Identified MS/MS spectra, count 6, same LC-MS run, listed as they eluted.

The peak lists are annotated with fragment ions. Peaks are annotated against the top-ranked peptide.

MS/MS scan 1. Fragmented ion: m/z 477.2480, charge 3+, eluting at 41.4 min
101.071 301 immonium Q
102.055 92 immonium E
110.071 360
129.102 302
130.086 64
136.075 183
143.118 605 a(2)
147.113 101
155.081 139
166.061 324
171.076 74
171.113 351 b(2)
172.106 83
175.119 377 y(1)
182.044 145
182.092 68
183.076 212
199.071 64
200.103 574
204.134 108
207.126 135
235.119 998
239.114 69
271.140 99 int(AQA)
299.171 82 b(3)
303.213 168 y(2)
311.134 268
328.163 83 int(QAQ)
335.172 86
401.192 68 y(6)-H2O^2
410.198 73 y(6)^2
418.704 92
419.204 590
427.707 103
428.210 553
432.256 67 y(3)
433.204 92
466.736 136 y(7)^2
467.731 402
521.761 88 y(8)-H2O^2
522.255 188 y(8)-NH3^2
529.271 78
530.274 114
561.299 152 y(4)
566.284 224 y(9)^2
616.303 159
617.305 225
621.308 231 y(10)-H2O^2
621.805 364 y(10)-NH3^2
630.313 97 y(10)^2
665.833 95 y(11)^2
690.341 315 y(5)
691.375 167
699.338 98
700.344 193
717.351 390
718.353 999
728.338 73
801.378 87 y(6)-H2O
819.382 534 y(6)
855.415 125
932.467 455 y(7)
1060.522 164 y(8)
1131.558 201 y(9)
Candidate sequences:
1. VAQAQIEEEEKR (very strong, 99%)
Chemical formula: C59H100N18O23; Calculated mass: 1428.7209 Da; Mass error: +0.9 ppm; Share of listed intensity explained: 39%; Residues the ladder does not order: none

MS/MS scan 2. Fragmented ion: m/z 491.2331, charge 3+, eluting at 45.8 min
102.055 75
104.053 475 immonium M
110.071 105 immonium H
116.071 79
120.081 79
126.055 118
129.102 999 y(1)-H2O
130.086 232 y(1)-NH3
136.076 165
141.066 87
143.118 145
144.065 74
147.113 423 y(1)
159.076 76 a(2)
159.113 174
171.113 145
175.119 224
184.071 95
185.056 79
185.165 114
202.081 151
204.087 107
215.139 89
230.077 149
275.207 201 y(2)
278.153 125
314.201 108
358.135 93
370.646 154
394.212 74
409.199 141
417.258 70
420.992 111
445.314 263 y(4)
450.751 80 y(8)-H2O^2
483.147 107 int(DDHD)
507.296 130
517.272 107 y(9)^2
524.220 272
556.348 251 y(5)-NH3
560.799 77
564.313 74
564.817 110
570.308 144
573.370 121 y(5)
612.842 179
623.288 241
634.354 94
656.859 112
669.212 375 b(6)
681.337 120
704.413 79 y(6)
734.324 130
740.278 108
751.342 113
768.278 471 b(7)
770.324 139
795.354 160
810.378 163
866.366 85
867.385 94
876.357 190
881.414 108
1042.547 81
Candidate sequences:
1. ADDHDDVMQGIKK (very strong, 99%)
Chemical formula: C60H98N18O23S; Calculated mass: 1470.6773 Da; Mass error: +0.1 ppm; Share of listed intensity explained: 42%; Residues the ladder does not order: A1-H4, G10-I11

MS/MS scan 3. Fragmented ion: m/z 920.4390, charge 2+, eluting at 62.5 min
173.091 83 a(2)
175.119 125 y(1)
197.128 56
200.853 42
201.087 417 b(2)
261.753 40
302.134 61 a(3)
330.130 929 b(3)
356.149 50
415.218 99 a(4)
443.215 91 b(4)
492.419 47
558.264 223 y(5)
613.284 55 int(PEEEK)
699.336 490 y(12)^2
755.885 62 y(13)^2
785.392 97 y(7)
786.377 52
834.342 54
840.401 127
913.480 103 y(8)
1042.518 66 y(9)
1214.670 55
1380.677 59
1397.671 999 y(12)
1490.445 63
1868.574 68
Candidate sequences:
1. AEEIPEEEKNIGPNDR (very strong, 99%)
Chemical formula: C76H122N22O31; Calculated mass: 1838.8646 Da; Mass error: -0.6 ppm; Share of listed intensity explained: 85%; Residues the ladder does not order: A1-E2, P5-E7, N10-I11, G12-D15

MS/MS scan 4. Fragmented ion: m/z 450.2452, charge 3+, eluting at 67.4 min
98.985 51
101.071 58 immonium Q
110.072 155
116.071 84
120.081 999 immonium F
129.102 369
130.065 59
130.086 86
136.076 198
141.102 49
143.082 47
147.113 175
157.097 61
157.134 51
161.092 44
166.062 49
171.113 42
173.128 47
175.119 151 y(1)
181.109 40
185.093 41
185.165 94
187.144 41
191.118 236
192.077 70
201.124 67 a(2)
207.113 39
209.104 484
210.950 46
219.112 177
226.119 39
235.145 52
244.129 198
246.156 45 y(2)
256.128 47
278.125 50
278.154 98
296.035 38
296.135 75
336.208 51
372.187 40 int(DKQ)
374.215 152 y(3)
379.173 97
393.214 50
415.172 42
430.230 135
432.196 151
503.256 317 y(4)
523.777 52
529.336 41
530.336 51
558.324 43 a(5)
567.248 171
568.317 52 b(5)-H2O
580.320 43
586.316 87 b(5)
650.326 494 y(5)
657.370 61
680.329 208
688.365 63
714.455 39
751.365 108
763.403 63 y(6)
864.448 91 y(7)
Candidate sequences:
1. IDKQTLFEQAR (very strong, 99%)
Chemical formula: C59H97N17O19; Calculated mass: 1347.7147 Da; Mass error: -0.7 ppm; Share of listed intensity explained: 36%; Residues the ladder does not order: I1-Q4

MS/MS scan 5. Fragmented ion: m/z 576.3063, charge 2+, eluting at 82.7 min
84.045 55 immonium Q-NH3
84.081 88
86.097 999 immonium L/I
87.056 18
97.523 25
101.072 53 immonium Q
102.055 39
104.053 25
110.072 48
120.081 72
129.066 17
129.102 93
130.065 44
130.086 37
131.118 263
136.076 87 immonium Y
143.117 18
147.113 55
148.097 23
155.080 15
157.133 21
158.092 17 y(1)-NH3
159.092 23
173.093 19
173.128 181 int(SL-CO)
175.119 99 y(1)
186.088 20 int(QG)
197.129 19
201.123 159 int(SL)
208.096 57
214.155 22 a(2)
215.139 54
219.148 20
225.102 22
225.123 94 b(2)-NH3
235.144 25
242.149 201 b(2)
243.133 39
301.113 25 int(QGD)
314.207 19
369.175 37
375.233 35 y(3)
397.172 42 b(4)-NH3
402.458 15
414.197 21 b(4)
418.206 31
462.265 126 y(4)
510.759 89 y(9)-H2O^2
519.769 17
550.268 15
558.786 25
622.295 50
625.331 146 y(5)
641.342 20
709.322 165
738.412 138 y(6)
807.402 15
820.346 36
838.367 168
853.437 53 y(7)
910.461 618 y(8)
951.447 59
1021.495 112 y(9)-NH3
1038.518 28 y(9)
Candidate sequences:
1. LQGDLYSLSR (very strong, 99%)
Chemical formula: C50H82N14O17; Calculated mass: 1150.5982 Da; Mass error: -0.2 ppm; Share of listed intensity explained: 65%; Residues the ladder does not order: L8-S9

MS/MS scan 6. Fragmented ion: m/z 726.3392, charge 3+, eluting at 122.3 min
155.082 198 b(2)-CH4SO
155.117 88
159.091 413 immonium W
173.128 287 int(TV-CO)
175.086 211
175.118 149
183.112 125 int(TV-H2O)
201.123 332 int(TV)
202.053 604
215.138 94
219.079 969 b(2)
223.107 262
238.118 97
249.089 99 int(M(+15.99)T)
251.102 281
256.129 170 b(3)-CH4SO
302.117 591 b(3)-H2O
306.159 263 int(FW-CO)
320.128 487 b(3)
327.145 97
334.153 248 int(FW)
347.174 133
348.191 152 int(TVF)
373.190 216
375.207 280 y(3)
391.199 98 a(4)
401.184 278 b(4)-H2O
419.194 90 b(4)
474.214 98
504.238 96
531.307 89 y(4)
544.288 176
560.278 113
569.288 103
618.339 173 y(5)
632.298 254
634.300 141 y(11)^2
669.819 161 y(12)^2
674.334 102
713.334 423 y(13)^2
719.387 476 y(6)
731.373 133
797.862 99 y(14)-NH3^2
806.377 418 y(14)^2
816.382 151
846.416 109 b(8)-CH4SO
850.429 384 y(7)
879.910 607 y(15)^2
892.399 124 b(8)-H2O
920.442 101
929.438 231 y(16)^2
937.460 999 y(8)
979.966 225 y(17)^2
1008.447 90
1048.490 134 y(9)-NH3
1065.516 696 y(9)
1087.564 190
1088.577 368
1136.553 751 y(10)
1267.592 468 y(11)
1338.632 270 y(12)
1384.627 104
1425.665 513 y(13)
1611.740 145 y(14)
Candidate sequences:
1. AM(+15.99)TVFWSAMAQSMTSRPMK (very strong, 99%)
Chemical formula: C93H149N25O27S4; Calculated mass: 2175.9938 Da; Mass error: +0.9 ppm; Share of listed intensity explained: 75%; Residues the ladder does not order: A1-M2, P17-K19

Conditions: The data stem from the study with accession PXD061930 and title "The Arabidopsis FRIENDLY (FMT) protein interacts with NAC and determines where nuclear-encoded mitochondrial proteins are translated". Species: Arabidopsis thaliana. Sample conditions: material: seedlings; time: 8 days growth, 6 h biotin labelling; medium: liquid medium; extract: streptavidin-purified biotinylated proteins, on-bead trypsin digest. The digestion used trypsin. Acquired on Q Exactive Plus.